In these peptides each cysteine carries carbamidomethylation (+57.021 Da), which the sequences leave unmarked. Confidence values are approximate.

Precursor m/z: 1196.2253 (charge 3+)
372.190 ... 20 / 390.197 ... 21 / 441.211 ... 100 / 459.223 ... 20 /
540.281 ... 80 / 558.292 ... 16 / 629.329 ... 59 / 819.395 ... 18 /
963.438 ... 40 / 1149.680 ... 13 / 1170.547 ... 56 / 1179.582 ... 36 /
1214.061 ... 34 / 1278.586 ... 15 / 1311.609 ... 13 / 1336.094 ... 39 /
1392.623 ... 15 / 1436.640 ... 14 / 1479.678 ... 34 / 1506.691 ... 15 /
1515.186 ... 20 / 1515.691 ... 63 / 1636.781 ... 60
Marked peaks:
390.20  y4
1311.61  y12
1636.78  y15
963.44  y18++
1170.55  y22++
1214.06  y23++
1278.59  y24++
1336.09  y25++
1392.62  y26++
1479.68  y28++
1515.19  y29++
372.19  b3
459.22  b4
558.29  b5
629.33  b6
1506.69  y29-NH3++
441.21  b4-H2O
540.28  b5-H2O
1515.69  y29++ 13C
First choice: [Gln->pyro-Glu]-QFISVASSIDESPFGISSDPEVLKEYGSEDGEGK, probability 0.90
Precursor error: +0.5 ppm | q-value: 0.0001 | Protein's organism: Nezara viridula | Observed mass: 3585.654 Da

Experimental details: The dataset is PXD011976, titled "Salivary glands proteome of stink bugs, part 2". Source organism: Nezara viridula. Conditions of this sample: material: salivary glands; sex and stage: mature female; extract: soluble protein extract, trypsin digest. Digest: trypsin. Mass spectrometer: Q Exactive Plus.